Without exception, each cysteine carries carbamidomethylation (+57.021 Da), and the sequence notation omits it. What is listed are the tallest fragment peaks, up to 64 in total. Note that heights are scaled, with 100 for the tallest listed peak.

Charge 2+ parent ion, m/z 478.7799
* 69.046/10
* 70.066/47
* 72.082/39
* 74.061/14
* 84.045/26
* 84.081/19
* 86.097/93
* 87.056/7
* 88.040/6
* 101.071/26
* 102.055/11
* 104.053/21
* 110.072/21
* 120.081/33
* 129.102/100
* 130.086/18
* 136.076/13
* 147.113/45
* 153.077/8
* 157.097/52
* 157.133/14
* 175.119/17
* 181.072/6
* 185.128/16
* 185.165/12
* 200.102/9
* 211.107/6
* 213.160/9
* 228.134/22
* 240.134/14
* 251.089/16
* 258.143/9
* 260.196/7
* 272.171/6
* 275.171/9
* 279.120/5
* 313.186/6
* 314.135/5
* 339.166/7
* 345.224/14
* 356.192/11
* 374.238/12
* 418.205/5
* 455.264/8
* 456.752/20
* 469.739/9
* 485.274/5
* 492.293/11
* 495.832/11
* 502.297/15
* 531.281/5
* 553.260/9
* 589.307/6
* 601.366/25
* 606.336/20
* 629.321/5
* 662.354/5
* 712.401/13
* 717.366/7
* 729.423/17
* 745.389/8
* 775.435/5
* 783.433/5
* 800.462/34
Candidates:
* (+43.01)-LAQVQVQK: confident, 99%
Mass error: +0.2 ppm
Explained intensity: 57%
Bond coverage: 7 of 7
Species: Homo sapiens
Observed mass: 955.545 Da
Order not shown by the fragments: none
Fragment matches: 72.082 imm V; 84.045 imm Q-17; 84.081 imm K-17; 86.097 imm L/I; 101.071 imm Q; 129.102 a(1); 130.086 y(1)-17; 147.113 y(1); 157.097 b(1); 200.102 int AQ; 228.134 b(2); 258.143 y(2)-17; 275.171 y(2); 339.166 b(3)-17; 356.192 b(3); 374.238 y(3); 455.264 b(4); 485.274 y(4)-17; 502.297 y(4); 601.366 y(5); 712.401 y(6)-17; 729.423 y(6); 783.433 y(7)-17; 800.462 y(7)

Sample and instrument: The biological material was derived from Homo sapiens. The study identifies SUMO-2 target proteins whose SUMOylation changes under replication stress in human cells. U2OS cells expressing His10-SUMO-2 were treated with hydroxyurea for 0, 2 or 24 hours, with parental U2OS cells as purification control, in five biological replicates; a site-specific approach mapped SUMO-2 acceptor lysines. Sample conditions: strain: U2OS; treatment: hydroxyurea; time: 2 h; extract: His10-SUMO-2 conjugate purification (denaturing). Protease used: trypsin. The technique used to fragment the peptides was HCD.